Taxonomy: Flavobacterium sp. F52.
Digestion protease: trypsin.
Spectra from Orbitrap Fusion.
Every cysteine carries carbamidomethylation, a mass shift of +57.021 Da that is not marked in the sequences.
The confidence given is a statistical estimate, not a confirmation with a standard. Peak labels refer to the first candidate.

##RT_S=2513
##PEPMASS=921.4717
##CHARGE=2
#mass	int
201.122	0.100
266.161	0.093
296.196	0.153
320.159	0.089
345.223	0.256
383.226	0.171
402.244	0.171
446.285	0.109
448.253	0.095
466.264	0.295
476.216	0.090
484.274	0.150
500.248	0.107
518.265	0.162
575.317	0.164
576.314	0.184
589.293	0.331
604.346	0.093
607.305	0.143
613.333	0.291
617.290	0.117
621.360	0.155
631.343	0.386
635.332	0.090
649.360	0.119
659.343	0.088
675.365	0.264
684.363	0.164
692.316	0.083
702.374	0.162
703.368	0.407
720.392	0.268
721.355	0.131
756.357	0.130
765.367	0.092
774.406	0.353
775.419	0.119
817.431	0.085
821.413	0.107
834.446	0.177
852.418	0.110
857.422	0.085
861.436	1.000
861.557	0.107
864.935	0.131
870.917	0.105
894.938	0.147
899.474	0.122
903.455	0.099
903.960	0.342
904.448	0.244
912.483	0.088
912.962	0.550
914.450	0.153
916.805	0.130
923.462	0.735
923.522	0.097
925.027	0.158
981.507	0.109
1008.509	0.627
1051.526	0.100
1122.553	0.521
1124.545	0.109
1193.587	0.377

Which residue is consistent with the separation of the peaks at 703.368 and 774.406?
The spacing of 71.038 matches alanine (A), whose residue mass is 71.037.

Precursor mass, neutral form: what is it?
With 1.00728 as the proton mass, (m/z − 1.00728) × 2 = 1840.929 Da.

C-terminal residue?
R (arginine).

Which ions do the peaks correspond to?
345.223 [y3], 575.317 [y5], 703.368 [y6], 774.406 [y7], 861.436 [y8], 1008.509 [y9], 1122.553 [y10], 1193.587 [y11], 721.355 [y13 2+], 821.413 [y15 2+], 864.935 [y16 2+], 201.122 [b2], 649.360 [b6], 720.392 [b7], 834.446 [b8], 981.507 [b9], 756.357 [y14-NH3 2+], 296.196 [b3-H2O], 383.226 [b4-H2O], 484.274 [b5-H2O], 631.343 [b6-H2O], 702.374 [b7-H2O], 1051.526 [b10-NH3], 621.360 [a6], 912.483 [parent-H2O 2+], 912.962 [parent-NH3 2+], 320.159 [int(TFA)]

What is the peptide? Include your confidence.
LSLSTFANFSAQETLGR
Est. probability: 99%

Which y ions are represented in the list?
y3, y5, y6, y7, y8, y9, y10, y11, y13, y15 and y16.

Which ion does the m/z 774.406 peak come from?
The signal at m/z 774.406 is annotated y7: the last 7 residues (AQETLGR), charge 1+.